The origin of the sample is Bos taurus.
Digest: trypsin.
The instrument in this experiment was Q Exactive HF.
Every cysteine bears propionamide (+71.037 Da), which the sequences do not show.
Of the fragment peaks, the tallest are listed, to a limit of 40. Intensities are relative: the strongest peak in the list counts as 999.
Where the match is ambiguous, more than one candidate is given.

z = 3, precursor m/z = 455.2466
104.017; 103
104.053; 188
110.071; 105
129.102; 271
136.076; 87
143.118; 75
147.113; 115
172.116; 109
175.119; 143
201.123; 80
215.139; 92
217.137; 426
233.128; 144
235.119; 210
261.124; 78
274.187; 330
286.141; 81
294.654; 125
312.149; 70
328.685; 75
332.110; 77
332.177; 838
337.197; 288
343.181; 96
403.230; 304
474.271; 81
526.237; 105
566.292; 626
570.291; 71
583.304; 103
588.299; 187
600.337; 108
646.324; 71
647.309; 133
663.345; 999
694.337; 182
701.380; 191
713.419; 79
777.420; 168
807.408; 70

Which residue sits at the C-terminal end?
Arginine (R)

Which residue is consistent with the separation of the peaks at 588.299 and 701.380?
A difference of 113.081 is observed; it matches leucine or isoleucine (L/I), residue mass 113.084.

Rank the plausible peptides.
KKSEDLPYEVR (0.99)

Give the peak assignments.
129.102 is b(2)^2, 136.076 is immonium Y, 175.119 is y(1), 233.128 is internal PY-28, 261.124 is internal PY, 274.187 is y(2), 286.141 is b(5)-17^2, 294.654 is b(5)^2, 332.110 is internal SED, 332.177 is y(5)^2, 403.230 is y(3), 566.292 is y(4), 570.291 is b(5)-18, 588.299 is b(5), 646.324 is y(5)-17, 663.345 is y(5), 701.380 is b(6)

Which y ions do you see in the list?
y1, y2, y3, y4 and y5.

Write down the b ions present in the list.
b2, b5 and b6.

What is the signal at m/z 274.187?
The peak at m/z 274.187 comes from y(2), that is, the last 2 residues (VR), charge 1+.

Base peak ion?
It is y(5) at m/z 663.345: the last 5 residues (PYEVR), charge 1+.